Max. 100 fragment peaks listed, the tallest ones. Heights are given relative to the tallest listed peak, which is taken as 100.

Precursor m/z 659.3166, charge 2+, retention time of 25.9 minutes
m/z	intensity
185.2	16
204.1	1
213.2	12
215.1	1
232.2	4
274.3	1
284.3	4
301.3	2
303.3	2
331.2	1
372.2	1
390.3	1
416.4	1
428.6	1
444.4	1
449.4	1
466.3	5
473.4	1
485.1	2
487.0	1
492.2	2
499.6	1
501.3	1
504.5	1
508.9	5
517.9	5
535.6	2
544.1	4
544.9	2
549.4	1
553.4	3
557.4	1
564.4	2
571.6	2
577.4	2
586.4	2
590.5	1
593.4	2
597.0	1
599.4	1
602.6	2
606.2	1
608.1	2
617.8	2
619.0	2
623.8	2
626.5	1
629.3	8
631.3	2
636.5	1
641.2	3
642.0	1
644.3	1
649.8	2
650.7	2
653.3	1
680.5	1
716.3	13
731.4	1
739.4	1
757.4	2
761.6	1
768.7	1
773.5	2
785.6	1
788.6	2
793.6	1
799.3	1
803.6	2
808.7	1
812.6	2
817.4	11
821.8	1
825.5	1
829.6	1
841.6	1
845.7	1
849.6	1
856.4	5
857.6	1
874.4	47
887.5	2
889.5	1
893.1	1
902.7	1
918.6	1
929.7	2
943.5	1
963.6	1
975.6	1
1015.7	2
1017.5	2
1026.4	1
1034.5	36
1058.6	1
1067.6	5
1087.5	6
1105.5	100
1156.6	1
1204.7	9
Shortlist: {"IVAC(cam)GTSYYAGR": "very high"}
Modifications: carbamidomethylation on C4; Calculated monoisotopic mass: 1316.6183 Da; Share of listed intensity explained: 71%; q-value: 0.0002; Neutral mass: 1316.619 Da; Residues whose order the peaks leave open: G11-R12
Assigned peaks:
a2 185.2
b2 213.2
y2 232.2
b3 284.3
y3 303.3
y4 466.3
y9-H2O 2+ 508.9
y9 2+ 517.9
y10 2+ 553.4
y5 629.3
y6 716.3
y7 817.4
y8-H2O 856.4
y8-H2O 13C 857.6
y8 874.4
y9-NH3 1017.5
y9 1034.5
y10-H2O 1087.5
y10 1105.5
y11 1204.7

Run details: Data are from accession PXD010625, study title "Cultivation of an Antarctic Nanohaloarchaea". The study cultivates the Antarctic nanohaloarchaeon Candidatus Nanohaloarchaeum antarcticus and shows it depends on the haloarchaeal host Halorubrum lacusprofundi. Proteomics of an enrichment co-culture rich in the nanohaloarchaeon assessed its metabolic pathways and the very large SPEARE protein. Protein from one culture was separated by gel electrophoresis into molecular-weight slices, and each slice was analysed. Sample details: run type: fraction series; organism: Candidatus Nanohaloarchaeum antarcticus with Halorubrum lacusprofundi (enrichment co-culture); material: cells (whole cell protein extract); extract: SDS-PAGE gel slice, in-gel trypsin digest; fraction: gel slice 95-175 kDa. Protease: trypsin. Tandem mass spectra were obtained on Orbitrap Fusion Lumos. MS2 resolution: low (0.5 m/z tolerance).